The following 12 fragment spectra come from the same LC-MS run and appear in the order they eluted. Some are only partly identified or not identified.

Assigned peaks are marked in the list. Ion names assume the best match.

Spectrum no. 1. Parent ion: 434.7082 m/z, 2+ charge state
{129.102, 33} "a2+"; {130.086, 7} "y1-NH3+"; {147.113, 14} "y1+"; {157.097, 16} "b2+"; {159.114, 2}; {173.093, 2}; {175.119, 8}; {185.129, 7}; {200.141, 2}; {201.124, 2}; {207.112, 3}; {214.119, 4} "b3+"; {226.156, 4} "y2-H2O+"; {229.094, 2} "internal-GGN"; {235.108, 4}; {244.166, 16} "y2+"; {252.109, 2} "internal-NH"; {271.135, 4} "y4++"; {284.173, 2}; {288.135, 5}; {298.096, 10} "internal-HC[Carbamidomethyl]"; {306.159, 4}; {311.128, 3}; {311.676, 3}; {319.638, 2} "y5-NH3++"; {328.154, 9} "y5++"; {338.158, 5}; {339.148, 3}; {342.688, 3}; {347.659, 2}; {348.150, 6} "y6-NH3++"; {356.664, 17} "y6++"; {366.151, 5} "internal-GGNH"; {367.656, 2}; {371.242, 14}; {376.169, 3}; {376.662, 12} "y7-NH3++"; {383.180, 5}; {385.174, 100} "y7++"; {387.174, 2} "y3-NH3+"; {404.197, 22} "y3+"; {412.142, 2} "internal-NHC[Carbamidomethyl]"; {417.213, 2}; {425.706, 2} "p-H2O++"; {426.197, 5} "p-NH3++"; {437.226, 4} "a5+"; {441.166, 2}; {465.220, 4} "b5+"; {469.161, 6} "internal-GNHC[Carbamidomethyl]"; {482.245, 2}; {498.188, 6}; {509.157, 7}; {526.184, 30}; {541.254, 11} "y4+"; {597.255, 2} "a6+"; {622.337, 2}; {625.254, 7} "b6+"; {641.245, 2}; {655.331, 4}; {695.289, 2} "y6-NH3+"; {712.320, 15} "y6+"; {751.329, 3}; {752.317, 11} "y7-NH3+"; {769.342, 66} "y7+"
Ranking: {"VGGNHC[Carbamidomethyl]PK": "99%"}
Modifications: carbamidomethylation on C6
Backbone bonds with an ion: 7 of 7

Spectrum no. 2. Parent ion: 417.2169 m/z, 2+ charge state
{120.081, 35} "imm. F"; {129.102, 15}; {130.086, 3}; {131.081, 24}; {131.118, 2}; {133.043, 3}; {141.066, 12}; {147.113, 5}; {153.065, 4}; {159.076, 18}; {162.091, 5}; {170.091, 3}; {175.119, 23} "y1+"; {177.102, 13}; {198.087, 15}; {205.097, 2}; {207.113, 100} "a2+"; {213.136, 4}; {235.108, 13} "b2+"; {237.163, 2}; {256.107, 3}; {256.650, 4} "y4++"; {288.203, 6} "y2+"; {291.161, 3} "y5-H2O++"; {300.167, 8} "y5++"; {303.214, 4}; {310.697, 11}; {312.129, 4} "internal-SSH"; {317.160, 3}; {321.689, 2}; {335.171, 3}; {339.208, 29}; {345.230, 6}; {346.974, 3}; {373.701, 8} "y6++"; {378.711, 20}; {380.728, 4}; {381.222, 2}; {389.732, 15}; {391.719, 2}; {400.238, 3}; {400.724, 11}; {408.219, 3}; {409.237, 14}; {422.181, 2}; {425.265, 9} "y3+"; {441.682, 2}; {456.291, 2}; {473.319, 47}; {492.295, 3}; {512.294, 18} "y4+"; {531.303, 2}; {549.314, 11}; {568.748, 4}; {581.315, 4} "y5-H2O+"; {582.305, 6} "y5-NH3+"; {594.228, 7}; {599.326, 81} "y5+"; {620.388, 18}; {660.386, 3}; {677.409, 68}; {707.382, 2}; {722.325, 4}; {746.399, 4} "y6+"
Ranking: {"SFSSHIR": "99%"}
Modifications: none
Backbone bonds with an ion: 6 of 6
Organism: Dicentrarchus labrax

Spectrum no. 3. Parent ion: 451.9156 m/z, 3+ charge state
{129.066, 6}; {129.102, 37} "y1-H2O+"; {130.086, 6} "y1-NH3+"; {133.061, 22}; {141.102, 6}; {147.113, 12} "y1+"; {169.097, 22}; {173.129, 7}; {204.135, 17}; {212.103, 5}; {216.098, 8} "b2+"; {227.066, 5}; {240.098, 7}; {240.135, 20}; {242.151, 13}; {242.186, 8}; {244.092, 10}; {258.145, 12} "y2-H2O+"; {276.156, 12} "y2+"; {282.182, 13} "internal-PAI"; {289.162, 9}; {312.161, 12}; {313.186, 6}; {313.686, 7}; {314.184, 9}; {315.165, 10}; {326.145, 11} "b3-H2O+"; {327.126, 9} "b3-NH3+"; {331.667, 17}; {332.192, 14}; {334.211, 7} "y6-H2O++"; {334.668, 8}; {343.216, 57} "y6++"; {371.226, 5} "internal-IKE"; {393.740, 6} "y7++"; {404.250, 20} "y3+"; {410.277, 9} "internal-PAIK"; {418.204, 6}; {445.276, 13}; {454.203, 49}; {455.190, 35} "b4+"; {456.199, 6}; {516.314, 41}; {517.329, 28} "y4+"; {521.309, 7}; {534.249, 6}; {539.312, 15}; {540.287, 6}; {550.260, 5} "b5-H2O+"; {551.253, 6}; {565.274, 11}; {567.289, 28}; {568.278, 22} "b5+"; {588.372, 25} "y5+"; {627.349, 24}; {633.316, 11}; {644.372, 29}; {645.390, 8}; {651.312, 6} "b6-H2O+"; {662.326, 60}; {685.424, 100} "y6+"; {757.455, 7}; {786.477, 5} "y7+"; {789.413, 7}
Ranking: {"NTQQ[Ammonia-loss]LTPAIKEK": "60%", "NTQ[Ammonia-loss]QLTPAIKEK": "10%"}
The peaks do not settle the modification site.

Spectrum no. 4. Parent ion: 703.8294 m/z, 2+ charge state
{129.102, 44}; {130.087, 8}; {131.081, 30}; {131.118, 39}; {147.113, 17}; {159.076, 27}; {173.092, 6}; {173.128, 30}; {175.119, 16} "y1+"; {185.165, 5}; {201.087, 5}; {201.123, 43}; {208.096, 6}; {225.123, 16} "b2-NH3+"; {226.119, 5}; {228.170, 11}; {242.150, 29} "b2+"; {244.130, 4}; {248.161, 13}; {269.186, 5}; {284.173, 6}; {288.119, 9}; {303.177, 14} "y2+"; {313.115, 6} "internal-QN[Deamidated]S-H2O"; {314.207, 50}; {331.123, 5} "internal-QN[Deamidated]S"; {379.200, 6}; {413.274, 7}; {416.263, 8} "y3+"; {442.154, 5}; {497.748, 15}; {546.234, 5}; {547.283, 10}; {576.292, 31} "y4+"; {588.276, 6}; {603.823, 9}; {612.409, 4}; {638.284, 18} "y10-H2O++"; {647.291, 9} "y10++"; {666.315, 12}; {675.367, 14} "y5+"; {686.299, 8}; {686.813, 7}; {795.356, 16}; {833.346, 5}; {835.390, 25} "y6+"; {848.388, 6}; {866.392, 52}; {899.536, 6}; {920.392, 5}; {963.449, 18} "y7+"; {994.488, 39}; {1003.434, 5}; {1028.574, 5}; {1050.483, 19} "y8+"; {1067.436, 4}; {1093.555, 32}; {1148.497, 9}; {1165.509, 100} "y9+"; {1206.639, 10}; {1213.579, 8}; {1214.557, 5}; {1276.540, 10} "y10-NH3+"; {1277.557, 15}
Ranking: {"LQN[Deamidated]SQC[Carbamidomethyl]VC[Carbamidomethyl]IQR": "99%"}
Modifications: deamidation on N3, carbamidomethylation on C6 and carbamidomethylation on C8
Backbone bonds with an ion: 10 of 10
Organism: Dicentrarchus labrax

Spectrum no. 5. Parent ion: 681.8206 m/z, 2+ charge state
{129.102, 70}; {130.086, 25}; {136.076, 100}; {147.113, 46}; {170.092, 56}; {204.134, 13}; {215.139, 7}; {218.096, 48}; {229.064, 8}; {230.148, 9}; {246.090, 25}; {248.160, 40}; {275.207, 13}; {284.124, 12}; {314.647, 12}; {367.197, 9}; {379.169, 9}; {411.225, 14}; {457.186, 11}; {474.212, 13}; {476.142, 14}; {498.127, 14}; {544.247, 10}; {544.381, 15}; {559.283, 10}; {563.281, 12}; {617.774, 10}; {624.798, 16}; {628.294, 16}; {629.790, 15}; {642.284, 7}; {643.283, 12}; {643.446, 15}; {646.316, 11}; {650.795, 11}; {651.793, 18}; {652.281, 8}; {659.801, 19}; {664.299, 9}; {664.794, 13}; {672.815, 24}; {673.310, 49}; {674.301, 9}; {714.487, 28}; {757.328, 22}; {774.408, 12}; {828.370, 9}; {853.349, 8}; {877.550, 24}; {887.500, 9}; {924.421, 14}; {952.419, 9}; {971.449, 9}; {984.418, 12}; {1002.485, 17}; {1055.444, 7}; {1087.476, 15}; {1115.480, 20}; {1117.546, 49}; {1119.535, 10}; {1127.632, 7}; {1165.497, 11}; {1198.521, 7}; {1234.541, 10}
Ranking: unassigned

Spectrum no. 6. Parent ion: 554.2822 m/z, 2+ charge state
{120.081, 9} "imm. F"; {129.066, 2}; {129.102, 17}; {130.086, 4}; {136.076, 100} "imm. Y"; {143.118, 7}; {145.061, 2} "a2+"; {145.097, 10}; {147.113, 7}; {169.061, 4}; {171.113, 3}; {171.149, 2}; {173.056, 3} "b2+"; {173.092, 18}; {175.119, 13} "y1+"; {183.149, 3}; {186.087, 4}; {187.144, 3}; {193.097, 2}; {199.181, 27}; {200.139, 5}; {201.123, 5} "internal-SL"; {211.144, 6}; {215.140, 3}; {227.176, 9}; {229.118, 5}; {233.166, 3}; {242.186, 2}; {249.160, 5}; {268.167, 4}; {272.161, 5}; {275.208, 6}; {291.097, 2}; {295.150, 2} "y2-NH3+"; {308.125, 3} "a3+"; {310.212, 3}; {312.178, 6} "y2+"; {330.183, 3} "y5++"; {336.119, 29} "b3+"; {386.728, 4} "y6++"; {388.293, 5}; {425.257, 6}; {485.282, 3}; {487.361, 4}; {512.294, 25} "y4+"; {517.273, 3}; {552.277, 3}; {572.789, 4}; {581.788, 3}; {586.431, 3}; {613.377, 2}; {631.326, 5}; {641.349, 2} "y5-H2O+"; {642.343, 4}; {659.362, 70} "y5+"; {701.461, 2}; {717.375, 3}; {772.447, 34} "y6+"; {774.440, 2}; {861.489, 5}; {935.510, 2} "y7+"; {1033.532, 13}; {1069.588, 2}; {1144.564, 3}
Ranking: {"DGYIFSLHR": "99%"}
Modifications: none
Backbone bonds with an ion: 6 of 8
Organism: Dicentrarchus labrax

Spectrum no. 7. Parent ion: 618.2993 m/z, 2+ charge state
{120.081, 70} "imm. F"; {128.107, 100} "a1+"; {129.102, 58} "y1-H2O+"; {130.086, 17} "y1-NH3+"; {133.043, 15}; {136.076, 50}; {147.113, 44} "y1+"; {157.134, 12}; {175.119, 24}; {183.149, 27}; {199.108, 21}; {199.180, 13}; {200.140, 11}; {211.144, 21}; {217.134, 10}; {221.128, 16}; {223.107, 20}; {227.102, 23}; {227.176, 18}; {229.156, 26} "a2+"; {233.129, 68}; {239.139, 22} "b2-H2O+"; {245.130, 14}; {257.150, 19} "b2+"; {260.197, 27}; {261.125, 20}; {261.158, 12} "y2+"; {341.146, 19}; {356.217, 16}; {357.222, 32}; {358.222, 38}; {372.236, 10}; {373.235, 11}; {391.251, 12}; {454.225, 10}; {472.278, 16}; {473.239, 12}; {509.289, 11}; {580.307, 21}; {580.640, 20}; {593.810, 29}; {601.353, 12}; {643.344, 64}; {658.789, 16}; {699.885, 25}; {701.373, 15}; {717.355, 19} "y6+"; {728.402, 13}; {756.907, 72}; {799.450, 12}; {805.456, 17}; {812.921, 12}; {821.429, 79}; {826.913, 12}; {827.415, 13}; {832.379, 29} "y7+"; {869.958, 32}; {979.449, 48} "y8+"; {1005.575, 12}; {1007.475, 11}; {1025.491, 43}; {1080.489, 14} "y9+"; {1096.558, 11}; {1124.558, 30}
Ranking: {"[Acetyl]-LTFDVNQDNK": "85%"}
Modifications: acetylation on the N-terminus
Backbone bonds with an ion: 6 of 9
Organism: Dicentrarchus labrax

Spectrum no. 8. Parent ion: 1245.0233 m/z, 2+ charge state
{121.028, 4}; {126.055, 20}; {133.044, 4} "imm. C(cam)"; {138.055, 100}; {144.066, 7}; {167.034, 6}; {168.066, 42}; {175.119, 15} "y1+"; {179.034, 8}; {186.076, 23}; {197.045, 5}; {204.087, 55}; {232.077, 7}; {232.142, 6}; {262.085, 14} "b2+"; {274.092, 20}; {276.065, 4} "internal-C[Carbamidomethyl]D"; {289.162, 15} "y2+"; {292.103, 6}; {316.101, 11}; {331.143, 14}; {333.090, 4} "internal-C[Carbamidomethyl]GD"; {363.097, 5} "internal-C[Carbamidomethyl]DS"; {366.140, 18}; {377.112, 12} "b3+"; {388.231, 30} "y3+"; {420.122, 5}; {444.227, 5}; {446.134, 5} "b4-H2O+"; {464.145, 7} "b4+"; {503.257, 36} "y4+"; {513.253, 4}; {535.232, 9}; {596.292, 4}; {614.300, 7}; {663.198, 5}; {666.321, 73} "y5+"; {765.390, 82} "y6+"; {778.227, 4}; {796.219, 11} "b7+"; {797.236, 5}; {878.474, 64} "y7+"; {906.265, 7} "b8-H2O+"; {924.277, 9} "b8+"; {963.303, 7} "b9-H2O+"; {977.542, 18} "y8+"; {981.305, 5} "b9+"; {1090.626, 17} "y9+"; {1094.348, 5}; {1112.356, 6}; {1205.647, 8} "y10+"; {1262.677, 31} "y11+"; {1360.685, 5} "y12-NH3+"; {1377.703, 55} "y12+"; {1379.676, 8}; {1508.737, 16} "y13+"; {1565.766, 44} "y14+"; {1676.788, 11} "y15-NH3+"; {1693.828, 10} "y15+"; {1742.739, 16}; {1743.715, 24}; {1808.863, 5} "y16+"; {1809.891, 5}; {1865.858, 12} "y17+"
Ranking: {"TC[Carbamidomethyl]DSC[Carbamidomethyl]GDQGMN[Deamidated]GDLVIVYDVNR": "99%"}
Modifications: carbamidomethylation on C2, carbamidomethylation on C5 and deamidation on N11
Backbone bonds with an ion: 20 of 21
Organism: Dicentrarchus labrax

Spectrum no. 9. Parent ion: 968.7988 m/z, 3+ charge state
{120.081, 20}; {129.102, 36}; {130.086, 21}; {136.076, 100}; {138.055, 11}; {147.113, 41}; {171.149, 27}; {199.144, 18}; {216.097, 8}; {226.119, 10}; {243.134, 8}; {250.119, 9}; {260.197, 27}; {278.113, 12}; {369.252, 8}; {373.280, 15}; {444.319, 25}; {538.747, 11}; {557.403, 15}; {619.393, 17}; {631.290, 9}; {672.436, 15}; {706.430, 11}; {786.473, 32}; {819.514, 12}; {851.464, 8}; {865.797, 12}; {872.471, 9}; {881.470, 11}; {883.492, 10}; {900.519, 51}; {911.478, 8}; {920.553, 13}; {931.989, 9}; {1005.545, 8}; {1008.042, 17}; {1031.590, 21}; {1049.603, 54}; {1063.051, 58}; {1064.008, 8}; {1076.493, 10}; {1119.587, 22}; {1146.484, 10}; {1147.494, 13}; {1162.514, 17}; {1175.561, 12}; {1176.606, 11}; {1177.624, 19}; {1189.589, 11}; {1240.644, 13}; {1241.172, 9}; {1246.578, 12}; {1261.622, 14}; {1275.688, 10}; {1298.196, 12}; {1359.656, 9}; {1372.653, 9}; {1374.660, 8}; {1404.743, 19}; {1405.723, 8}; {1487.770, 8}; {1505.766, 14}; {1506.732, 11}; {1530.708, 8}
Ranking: unassigned

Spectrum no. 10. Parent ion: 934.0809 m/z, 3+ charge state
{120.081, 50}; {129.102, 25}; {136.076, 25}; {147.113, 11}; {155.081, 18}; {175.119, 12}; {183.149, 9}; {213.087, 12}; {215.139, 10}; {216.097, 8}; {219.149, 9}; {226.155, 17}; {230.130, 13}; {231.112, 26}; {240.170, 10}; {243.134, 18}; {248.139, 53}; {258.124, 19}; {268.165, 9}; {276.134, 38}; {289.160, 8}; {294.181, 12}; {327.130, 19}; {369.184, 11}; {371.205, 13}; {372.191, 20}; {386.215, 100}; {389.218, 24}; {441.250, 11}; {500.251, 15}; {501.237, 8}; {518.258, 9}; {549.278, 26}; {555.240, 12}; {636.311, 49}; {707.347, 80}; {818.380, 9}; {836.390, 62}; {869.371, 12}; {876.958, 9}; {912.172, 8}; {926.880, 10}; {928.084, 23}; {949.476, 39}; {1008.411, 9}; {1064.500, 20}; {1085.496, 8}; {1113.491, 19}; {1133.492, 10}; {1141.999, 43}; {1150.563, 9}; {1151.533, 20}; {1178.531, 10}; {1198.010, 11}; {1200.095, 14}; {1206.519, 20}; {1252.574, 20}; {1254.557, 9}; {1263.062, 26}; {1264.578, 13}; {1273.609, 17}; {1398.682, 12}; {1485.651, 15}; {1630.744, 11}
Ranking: no peptide assigned

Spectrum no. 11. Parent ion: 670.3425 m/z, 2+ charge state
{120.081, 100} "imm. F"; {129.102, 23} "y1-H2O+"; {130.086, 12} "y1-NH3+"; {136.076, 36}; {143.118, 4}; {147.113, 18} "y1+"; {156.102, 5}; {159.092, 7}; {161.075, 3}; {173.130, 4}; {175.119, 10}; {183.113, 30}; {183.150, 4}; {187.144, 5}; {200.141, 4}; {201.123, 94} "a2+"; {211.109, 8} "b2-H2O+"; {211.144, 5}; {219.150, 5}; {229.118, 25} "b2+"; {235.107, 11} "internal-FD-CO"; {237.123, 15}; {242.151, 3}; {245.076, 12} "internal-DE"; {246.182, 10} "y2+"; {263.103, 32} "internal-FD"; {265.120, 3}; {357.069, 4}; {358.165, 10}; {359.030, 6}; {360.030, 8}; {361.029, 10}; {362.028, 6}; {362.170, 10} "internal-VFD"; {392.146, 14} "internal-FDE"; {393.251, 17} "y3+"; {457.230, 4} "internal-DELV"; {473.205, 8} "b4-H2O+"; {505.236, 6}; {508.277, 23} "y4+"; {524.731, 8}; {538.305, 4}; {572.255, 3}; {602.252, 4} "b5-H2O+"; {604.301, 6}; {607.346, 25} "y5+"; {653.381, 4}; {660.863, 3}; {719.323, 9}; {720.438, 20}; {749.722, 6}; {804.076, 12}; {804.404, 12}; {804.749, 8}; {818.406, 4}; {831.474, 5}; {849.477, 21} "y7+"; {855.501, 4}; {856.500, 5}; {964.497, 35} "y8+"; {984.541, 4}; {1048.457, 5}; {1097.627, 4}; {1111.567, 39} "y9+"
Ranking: {"Q[Deamidated]VFDELVDFVK": "99%"}
Modifications: deamidation on Q1
Backbone bonds with an ion: 8 of 10
Organism: Dicentrarchus labrax

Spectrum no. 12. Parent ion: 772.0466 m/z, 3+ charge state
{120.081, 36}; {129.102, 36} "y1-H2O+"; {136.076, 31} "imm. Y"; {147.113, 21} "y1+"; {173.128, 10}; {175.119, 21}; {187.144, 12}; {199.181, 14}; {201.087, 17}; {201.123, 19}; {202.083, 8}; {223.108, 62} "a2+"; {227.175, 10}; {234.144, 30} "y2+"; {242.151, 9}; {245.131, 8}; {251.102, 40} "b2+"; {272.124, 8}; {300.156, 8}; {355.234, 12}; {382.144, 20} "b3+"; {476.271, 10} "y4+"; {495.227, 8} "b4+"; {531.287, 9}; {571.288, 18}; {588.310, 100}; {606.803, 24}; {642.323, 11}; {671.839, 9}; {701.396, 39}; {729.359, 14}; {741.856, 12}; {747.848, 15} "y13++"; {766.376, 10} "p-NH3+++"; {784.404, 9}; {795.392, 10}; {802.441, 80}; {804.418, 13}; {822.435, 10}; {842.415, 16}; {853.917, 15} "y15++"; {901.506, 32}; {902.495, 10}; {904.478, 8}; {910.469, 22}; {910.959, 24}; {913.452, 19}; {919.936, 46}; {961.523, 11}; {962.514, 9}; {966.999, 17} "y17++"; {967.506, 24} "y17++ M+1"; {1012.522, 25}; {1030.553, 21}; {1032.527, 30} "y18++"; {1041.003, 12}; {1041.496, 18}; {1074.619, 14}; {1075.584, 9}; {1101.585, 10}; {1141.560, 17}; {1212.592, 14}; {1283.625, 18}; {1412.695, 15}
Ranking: {"SYMLLVLPQEGVNIQDIESK plus a calcium ion in place of two protons (+37.947 Da), site not determined": "40%"}

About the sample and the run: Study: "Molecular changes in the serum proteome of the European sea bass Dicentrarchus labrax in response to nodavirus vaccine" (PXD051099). Taxon: Dicentrarchus labrax. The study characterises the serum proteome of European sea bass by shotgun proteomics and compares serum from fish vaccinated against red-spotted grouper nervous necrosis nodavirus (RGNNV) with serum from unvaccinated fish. The sample: material: blood serum. Digestion enzyme: trypsin. Which instrument? Orbitrap Exploris 480.